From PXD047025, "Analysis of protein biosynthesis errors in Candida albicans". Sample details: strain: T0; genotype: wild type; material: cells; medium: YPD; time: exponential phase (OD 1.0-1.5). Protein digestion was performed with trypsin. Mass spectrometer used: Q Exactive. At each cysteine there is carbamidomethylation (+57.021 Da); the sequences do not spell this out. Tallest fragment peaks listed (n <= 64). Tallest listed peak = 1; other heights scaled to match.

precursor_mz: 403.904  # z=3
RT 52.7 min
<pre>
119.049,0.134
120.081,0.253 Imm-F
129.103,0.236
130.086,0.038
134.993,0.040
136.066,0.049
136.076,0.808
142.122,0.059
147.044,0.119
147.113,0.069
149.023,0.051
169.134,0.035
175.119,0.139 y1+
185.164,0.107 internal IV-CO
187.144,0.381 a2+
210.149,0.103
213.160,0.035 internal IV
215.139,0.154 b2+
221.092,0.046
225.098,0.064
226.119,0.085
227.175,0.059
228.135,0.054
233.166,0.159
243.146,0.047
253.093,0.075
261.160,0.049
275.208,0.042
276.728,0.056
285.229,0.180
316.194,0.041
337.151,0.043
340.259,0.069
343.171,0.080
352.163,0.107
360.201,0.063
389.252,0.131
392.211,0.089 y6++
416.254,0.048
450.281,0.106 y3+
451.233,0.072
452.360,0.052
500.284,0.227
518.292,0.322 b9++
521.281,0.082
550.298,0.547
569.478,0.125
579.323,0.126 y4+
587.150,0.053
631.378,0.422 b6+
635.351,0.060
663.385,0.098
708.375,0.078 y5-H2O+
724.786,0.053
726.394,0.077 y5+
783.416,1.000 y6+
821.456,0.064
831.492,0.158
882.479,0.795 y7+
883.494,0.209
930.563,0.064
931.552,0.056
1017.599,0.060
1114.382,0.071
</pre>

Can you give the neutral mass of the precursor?
Taking the proton mass 1.00728 off the m/z and then multiplying by 3 gives 1208.690 Da.

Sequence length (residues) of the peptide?
Its length is 10 residues.

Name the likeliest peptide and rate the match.
ITIVGFEFKR (secure)

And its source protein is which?
DUF218 domain-containing protein (CAALFM_C105100WA, A0A1D8PDG2), residues 132 to 141.

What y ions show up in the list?
y1, y3, y4, y5, y6 and y7.